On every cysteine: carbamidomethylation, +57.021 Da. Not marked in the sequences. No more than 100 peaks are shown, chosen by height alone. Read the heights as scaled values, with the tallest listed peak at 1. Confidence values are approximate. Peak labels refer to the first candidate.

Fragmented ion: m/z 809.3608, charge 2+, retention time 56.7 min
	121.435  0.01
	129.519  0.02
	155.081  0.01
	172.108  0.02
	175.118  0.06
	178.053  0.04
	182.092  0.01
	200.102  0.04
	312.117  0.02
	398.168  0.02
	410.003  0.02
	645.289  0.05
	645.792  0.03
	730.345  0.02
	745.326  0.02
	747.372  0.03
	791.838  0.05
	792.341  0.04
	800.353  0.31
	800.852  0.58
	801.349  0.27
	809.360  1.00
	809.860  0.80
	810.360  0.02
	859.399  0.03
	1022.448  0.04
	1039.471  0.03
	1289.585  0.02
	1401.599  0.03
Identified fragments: y1 (175.118); y6 (747.372); y8 (1039.471); y10 (1289.585); y10^2 (645.289); y12^2 (745.326); b2 (200.102); y6-NH3 (730.345); y8-NH3 (1022.448); y11-NH3 (1401.599); b2-H2O (182.092); b3-NH3 (312.117); b4-H2O (398.168); a2 (172.108); precursor-H2O^2 (800.353); precursor-NH3^2 (800.852); precursor^2 (809.360); y10^2 M+1 (645.792); precursor-NH3^2 M+1 (801.349); precursor^2 M+1 (809.860); precursor^2 M+2 (810.360)
Assignment: QAESYYESAERER
Chance of being right: 99%
PTMs: none | Mass error: +0.2 ppm | Matched intensity: 94% | Cleavages seen: 6 of 12 | Order not fixed by the main ion series: S4-Y5, Y6-E7, S8-E12

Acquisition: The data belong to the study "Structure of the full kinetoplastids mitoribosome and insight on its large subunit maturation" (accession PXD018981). Species listed for the study: Leishmania tarentolae and Trypanosoma cruzi cruzi. The digestion used trypsin. Data were collected on Q Exactive.